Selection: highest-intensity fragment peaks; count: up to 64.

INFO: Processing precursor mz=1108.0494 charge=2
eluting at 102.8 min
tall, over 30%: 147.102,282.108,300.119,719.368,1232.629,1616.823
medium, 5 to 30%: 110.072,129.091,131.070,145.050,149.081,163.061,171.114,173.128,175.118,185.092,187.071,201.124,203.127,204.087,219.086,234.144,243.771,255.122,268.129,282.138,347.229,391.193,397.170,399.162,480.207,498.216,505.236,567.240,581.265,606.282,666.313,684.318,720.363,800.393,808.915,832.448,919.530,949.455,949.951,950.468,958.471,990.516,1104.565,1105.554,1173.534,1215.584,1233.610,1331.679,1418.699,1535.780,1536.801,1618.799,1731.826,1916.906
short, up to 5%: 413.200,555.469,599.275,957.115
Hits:
- EGLPSDPTSVQNGTILTNSER, probability 99%
Modified residues: none
Elemental formula: C91H151N27O37
Calculated monoisotopic mass: 2214.0764 Da
Matched intensity: 61%
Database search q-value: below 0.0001
Observed mass: 2214.084 Da
Fragment ions: int. GL = 171.11; y1 = 175.12; int. PS = 185.09; b2 = 187.07; int. PSD-H2O = 282.11; int. PSD = 300.12; y3 = 391.19; int. PSDP = 397.17; int. LPSD = 413.20; int. PSDPT = 498.22; y4 = 505.24; b6-H2O = 581.27; b6 = 599.28; y5 = 606.28; y6 = 719.37; y15-NH3^2 = 800.39; y15^2 = 808.92; y7 = 832.45; y18-H2O^2 = 949.46; y18-NH3^2 = 949.95; y18^2 = 958.47; y9 = 990.52; y10 = 1104.57; y11-NH3 = 1215.58; y11 = 1232.63; y12 = 1331.68; y15 = 1616.82

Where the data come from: Sampled organism(s): Chlamydomonas reinhardtii. The proteins had been digested by trypsin. Instrument used: Q Exactive HF. Fragmentation used: HCD.